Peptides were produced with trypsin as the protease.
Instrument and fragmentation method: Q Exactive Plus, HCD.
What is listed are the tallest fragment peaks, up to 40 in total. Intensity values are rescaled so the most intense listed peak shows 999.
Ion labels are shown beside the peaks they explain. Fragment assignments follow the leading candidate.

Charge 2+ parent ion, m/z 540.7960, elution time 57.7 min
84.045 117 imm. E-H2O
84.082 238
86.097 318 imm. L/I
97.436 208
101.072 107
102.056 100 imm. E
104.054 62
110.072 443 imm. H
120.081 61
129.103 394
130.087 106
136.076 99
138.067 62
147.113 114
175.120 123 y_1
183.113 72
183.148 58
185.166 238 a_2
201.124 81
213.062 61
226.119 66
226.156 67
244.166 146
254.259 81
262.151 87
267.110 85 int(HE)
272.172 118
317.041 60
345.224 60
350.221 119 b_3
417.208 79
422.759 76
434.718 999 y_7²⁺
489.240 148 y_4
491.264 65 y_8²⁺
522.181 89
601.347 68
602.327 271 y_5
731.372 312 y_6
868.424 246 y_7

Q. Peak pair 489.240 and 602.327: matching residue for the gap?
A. The observed gap, 113.087, agrees with the residue mass of leucine or isoleucine (L/I), 113.084.

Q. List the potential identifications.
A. VIHELANER
Reliability: very high, 99%

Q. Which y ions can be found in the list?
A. y1, y4, y5, y6, y7 and y8.

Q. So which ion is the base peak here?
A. m/z 434.718: y_7²⁺, the last 7 residues (HELANER), charge 2+.